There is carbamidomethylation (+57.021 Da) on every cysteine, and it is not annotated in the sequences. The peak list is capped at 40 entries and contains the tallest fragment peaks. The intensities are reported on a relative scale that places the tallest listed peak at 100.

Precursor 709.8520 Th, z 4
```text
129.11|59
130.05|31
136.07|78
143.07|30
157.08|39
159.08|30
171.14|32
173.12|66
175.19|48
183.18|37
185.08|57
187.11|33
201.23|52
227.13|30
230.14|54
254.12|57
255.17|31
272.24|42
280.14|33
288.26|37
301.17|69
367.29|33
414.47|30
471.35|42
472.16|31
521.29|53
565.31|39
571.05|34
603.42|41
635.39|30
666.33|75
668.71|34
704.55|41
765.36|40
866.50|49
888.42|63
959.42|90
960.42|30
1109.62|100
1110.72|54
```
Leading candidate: DAYHGNTEAVTAISPSIGGETVTGPHVR [0.90]
Chemical formula: C121H190N36O43; Matched intensity: 41%; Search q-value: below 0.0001; Source protein: Aminotransferase class III (MSMEI_0766, I7G2D5); Protein positions: 151-178; Stretches of unproven order: D1-A2, Y3-E8, V10-I17, G18-E20, T21-V22, G24-V27
Assigned peaks:
| m/z | ion |
|---|---|
| 136.07 | imm(Y) |
| 157.08 | y1-H2O |
| 159.08 | a2 |
| 175.19 | y1 |
| 187.11 | b2 |
| 565.31 | y5 |
| 666.33 | y6 |
| 765.36 | y7 or y23+++ |
| 866.50 | y8 |
| 888.42 | b8 |
| 959.42 | b9 |
| 960.42 | b9 isotope |
| 1109.62 | y11 |
| 1110.72 | y11 isotope |

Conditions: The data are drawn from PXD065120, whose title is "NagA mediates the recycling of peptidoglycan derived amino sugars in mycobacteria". Sample organism: Mycolicibacterium smegmatis. Sample conditions: material: whole cells; medium: Middlebrook 7H9; time: mid-exponential phase (OD600 0.8); genotype: nagA deletion mutant. The proteins were cleaved with trypsin. Mass spectrometer: Orbitrap Fusion. Low-resolution MS/MS; allow 0.5 m/z on fragment masses.